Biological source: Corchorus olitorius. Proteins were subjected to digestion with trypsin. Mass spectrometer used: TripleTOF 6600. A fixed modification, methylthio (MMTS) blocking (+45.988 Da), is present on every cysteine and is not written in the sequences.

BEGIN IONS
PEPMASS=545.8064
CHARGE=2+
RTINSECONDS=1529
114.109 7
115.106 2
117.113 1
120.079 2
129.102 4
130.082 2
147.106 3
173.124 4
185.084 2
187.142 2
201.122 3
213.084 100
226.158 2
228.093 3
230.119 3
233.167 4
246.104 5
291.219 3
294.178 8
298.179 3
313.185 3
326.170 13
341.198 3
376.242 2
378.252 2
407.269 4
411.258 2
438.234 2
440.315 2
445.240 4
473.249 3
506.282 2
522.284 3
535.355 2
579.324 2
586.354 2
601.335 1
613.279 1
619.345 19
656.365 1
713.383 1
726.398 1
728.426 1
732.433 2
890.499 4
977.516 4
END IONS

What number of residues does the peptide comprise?
Peptide length = 10 residues.

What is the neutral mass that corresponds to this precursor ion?
The neutral mass is 1089.598 Da, from (m/z − 1.00728) × 2.

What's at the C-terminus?
Lysine (K)

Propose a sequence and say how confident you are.
1. LSGTIPDIFK, 0.99

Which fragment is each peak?
294.18 → y2 +FK
407.27 → y3 +I
522.28 → y4 +D
619.35 → y5 +P
732.43 → y6 +I
890.50 → y8 +GT
977.52 → y9 +S
201.12 → b2 +LS
129.10 → y1-H2O
130.08 → y1-NH3
601.34 → y5-H2O
173.12 → a2
228.09 → int. SGT-H2O
246.10 → int. SGT
326.17 → int. IPD
120.08 → F immonium

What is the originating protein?
Leucine-rich repeat-containing N-terminal plant-type domain-containing protein (COLO4_30249, A0A1R3H9S0), residues 214 to 223.